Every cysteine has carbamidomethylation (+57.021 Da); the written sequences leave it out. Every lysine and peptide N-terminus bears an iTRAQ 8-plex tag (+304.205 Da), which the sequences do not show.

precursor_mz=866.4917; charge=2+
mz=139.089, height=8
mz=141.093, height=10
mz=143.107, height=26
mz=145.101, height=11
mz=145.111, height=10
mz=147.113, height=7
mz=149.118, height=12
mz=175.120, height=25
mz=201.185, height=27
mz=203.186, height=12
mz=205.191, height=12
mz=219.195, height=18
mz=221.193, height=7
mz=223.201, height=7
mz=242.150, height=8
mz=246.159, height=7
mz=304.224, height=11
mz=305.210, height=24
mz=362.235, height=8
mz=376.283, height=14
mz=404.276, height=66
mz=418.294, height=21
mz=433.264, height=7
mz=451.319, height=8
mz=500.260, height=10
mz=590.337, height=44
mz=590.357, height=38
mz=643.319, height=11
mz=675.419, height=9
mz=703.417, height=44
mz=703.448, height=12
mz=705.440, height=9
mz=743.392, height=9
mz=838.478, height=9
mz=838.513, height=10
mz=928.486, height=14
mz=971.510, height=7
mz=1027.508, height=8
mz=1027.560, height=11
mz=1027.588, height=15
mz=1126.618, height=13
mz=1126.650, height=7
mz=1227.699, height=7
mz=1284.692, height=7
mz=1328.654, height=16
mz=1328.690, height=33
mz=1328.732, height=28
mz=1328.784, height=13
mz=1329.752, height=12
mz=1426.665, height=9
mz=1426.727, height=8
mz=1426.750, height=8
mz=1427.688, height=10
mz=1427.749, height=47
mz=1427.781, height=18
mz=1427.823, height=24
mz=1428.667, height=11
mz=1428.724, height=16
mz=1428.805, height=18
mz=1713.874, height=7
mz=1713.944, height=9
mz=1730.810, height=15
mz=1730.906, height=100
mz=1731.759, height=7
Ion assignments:
  175.120 y1+
  643.319 y6+
  928.486 y9+
  1027.560 y10+
  1126.618 y11+
  1328.732 y13+
  404.276 b1+
  705.440 b4+
  376.283 a1+
Suggested sequence: VTTVVATLGQGPER
How sure: high
Calculated monoisotopic mass: 1730.9834 Da
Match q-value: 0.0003
From protein: [tau protein] kinase (GSK3A, A0ABI7ZR49)
Residues: 100-113

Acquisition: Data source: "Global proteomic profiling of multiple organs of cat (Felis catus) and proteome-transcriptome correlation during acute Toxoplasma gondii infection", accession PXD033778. Sample source (organism): Felis catus. Digested with trypsin. Acquired on TripleTOF 5600.